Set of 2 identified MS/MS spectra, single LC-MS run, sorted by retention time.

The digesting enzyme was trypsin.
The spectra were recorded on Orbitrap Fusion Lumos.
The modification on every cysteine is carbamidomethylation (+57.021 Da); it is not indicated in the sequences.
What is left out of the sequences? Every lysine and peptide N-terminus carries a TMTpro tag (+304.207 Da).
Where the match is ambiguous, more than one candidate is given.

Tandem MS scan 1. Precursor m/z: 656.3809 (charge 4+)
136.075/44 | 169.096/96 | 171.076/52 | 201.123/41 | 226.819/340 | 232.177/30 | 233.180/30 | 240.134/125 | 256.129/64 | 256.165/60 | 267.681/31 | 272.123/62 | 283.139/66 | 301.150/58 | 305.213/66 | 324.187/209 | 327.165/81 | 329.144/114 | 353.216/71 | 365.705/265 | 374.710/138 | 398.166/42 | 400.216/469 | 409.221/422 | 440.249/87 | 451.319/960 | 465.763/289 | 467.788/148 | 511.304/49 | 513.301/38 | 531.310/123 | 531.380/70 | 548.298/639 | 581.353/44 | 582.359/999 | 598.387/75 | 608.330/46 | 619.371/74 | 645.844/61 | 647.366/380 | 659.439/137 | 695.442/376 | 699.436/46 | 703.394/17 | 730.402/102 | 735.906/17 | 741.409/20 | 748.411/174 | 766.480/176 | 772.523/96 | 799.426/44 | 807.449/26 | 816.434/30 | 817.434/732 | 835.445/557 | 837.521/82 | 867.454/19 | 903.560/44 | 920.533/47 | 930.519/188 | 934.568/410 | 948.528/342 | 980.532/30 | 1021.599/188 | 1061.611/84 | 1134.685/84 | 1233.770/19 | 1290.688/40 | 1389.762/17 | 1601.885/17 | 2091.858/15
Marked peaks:
y(1) +K 451.319
y(2) +M 582.359
y(3) +L 695.442
y(4) +A 766.480
y(5) +A 837.521
y(6) +P 934.568
y(6)++ 467.788
y(7) +S 1021.599
y(7)++ 511.304
y(8) +L 1134.685
b(2) +EN 548.298
b(3) +V 647.366
b(4) +T 748.411
b(5) +S 835.445
b(6) +I 948.528
b(7) +I 1061.611
b(10) +GN[+0.9840]G 1290.688
b(11) +V 1389.762
b(4)-H2O 730.402
b(5)-H2O 817.434
b(6)-H2O 930.519
a(3) 619.371
a(5) 807.449
a(6) 920.533
int(PA) 169.096
int(VT) 201.123
int(PAA) 240.134
int(SPA) 256.129
int(GVV) 256.165
int(N[+0.9840]GV) 272.123
int(SPAA) 327.165
int(GN[+0.9840]GV) 329.144
int(PAAL) 353.216
intact tag 305.213
Ranking:
  ENVTSIIGN[+0.9840]GVVLSPAALMK [high]
Chemical formula: C104[13C]14H202N24[15N]4O35S
Matched intensity: 68%
Bonds covered: 16 of 19
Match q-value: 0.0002
Neutral mass: 2621.494 Da

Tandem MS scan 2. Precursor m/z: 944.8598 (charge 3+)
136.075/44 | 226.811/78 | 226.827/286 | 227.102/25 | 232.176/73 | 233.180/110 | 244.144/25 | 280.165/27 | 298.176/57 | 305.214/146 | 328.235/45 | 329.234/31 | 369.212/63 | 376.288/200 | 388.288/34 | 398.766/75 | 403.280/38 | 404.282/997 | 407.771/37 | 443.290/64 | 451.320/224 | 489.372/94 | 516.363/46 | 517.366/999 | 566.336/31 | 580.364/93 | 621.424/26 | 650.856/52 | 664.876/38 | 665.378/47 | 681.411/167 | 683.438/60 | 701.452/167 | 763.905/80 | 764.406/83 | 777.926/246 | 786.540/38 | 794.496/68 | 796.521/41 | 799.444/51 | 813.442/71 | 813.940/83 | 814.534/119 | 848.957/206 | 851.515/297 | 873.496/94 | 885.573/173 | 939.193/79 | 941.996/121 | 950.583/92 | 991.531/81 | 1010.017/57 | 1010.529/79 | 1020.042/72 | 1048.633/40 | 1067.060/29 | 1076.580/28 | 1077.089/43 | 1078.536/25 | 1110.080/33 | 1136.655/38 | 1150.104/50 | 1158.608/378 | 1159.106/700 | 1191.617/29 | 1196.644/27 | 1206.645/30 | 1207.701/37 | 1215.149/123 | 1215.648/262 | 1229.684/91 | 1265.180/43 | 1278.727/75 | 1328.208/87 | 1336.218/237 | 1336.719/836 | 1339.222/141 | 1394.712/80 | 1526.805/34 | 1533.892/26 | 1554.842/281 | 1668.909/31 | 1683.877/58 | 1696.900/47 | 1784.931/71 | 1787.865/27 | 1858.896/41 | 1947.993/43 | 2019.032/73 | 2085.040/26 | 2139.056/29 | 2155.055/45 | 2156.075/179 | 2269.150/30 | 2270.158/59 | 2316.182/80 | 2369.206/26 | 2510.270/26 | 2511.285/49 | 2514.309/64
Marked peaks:
y(1) +K 451.320
y(2) +E 580.364
y(3) +T 681.411
y(4) +L 794.496
y(5) +G 851.515
y(6) +V 950.583
y(7) +W 1136.655
y(8) +A 1207.701
y(11) +PE[+21.9819]V 1554.842
y(11)++ 777.926
y(12) +E 1683.877
y(13) +T 1784.931
y(14) +Y 1947.993
y(15) +A 2019.032
y(15)++ 1010.017
y(17)++ +SI 1110.080
y(18) +P 2316.182
y(18)++ 1158.608
y(19)++ +I 1215.149
b(1) +V 404.282
b(2) +I 517.366
b(4) +PS 701.452
b(5) +I 814.534
b(6) +A 885.573
b(7) +Y 1048.633
b(9) +TE 1278.727
b(11) +PE[+21.9819] 1526.805
b(13) +VA 1696.900
y(18)-NH3++ 1150.104
y(19)-NH3++ 1206.645
b(4)-H2O 683.438
b(5)-H2O 796.521
a(1) 376.288
a(2) 489.372
a(5) 786.540
a(13) 1668.909
parent-NH3+++ 939.193
int(EP) 227.102
int(IPS-H2O) 280.165
int(IPS) 298.176
int(PSIA) 369.212
Y immonium 136.075
intact tag 305.214
y(18)++ iso1 1159.106
y(19)++ iso1 1215.648
Ranking:
  VIPSIAYTEPEVAWVGLTEK with a sodium ion in place of a proton (+21.982 Da); the site is not settled [high]
Neutral mass: 2831.558 Da